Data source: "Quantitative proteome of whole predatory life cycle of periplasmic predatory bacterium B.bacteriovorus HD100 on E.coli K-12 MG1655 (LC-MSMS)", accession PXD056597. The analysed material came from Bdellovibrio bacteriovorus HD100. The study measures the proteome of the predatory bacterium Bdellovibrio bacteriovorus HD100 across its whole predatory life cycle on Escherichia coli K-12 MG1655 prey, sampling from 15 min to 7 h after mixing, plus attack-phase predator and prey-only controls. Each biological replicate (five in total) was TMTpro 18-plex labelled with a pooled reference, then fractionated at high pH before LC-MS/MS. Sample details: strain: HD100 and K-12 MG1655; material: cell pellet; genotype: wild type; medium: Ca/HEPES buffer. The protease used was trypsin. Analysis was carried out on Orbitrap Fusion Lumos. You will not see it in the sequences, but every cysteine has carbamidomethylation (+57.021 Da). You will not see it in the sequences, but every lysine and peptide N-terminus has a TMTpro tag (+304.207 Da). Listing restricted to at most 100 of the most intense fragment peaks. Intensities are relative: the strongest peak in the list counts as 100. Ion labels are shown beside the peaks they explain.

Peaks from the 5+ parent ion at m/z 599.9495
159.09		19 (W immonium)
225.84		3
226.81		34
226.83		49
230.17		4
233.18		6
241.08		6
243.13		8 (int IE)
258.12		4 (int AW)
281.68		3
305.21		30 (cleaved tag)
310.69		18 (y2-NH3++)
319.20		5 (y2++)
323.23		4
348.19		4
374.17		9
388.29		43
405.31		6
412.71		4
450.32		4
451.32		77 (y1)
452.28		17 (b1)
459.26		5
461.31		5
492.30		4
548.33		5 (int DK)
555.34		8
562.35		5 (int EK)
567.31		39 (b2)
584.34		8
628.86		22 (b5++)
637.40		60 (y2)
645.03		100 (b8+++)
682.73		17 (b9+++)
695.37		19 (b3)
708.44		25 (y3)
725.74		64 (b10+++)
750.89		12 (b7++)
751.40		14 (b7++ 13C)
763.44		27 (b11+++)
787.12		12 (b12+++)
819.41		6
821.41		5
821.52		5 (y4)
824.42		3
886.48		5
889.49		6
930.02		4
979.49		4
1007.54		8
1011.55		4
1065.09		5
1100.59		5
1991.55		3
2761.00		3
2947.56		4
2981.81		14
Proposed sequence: FDQEKEDKIELAWK, 0.99
Formula: C113[13C]28H223N23[15N]8O38; Theoretical neutral mass: 2994.7172 Da; Matched intensity: 68%; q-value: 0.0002; Protein match: Putative actin-binding protein (Bd0697, Q6MPZ1); Species: Bdellovibrio bacteriovorus; Precursor neutral mass: 2994.711 Da; Order not shown by the fragments: E4-K5, E6-D7